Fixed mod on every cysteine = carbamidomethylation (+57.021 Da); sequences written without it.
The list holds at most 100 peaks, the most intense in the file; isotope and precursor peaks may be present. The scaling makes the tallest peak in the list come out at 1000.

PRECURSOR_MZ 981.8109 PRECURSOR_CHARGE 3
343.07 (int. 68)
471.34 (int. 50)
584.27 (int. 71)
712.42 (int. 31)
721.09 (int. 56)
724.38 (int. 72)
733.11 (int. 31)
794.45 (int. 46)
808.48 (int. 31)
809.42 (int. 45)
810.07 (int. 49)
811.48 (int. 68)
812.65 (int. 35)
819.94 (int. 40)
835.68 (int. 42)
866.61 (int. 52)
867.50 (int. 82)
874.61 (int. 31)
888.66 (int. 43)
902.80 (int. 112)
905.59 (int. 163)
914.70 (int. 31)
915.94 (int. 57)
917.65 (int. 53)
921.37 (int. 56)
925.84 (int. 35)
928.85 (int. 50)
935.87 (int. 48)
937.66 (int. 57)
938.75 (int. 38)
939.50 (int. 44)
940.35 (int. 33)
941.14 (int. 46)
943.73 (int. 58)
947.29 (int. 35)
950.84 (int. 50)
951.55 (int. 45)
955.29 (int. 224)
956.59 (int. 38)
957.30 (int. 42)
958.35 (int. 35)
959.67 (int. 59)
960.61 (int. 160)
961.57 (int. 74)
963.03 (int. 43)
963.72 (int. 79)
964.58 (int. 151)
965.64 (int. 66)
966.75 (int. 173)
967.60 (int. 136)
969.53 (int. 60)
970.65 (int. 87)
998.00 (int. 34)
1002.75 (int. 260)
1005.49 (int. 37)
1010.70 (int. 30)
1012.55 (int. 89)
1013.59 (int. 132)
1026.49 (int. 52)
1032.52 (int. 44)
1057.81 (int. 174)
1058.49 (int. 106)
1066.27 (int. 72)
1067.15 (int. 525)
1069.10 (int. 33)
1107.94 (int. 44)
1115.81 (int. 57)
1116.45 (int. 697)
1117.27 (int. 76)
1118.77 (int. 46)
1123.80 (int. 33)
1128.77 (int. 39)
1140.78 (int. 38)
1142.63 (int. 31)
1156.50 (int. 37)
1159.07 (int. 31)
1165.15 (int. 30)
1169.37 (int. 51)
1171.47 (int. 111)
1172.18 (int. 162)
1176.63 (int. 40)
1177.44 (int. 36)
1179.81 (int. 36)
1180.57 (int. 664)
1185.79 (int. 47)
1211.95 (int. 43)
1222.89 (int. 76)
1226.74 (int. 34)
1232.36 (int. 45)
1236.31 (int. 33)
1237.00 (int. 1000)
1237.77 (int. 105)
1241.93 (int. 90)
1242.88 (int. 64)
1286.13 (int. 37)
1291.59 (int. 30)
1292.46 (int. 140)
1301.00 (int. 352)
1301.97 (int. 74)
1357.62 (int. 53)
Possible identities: {"NDLQLQVQAEADGLADAEERCDQ[+0.9840]LIK": "40%", "NDLQLQVQ[+0.9840]AEADGLADAEERCDQLIK": "25%", "none of these": "35%"}
Too few site-determining ions to place the modification firmly.
Neutral mass: 2942.411 Da
Assigned peaks (first sequence):
867.50	y15++
902.80	y16++ +A
1002.75	y18++ +AE
1067.15	y19++ +Q
1116.45	y20++ +V
1180.57	y21++ +Q
1237.00	y22++ +L
1301.00	y23++ +Q
905.59	y24+++ +L
343.07	b3 +NDL
471.34	b4 +Q
584.27	b5 +L
712.42	b6 +Q
811.48	b7 +V
939.50	b8 +Q
1171.47	y21-H2O++
1058.49	y19-NH3++ or y19-H2O++
1292.46	y23-H2O++ or y23-NH3++
812.65	b7 13C
940.35	b8 13C

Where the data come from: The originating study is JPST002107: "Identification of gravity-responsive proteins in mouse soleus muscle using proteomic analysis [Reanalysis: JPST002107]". The sample is from Mus musculus. Proteins were proteolysed with trypsin. Instrument: LTQ Orbitrap Elite, CID. Fragment masses are of low resolution, good to about 0.5 m/z.